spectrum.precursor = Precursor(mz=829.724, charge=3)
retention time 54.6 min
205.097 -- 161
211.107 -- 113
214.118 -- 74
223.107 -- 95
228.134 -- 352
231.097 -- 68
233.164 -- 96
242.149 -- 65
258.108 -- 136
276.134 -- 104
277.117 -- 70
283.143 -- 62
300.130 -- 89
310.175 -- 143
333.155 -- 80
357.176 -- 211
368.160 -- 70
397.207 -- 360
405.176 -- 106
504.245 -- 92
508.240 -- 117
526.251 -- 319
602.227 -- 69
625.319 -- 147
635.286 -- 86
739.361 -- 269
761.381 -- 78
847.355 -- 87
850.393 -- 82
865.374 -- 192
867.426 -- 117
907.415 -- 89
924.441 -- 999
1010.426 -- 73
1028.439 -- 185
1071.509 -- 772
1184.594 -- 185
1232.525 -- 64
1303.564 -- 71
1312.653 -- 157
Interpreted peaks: 310.18 y2; 397.21 y3; 526.25 y4; 625.32 y5; 739.36 y6; 867.43 y7; 924.44 y8; 1071.51 y9; 1184.59 y10; 1312.65 y12; 228.13 b2; 357.18 b3; 504.25 b4; 635.29 b5; 865.37 b7; 1028.44 b8; 1232.53 b10; 1303.56 b11; 508.24 y4-H2O; 850.39 y7-NH3; 907.42 y8-NH3; 211.11 b2-NH3; 1010.43 b8-H2O; 205.10 int(FG); 214.12 int(NV); 231.10 int(TE); 242.15 int(GAL); 258.11 int(QE); 276.13 int(FGA); 277.12 int(EF); 300.13 int(GQN); 333.16 int(FGQ); 368.16 int(YFG); 405.18 int(QEF)
Peptide: VQEFMTEYFGALFGQNVESYK (0.99)
Formula: C115H163N25O35S; Intensity explained: 93%; From protein: Lipoprotein (Cthe_1098, A3DEF1); Organism: Acetivibrio thermocellus; Neutral mass: 2486.150 Da; Residues the ladder does not order: V1-Q2, T6-E7, Y20-K21

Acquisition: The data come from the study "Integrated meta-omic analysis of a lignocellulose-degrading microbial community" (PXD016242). Sample details: organism: SEM1b microbial consortium (Ruminiclostridium thermocellum, Coprothermobacter proteolyticus, Methanothermobacter thermautotrophicus and others); material: cells from culture; medium: spruce cellulose medium; time: 18 h. Proteins were digested with trypsin. MS2 spectra: HCD, acquired on Q Exactive.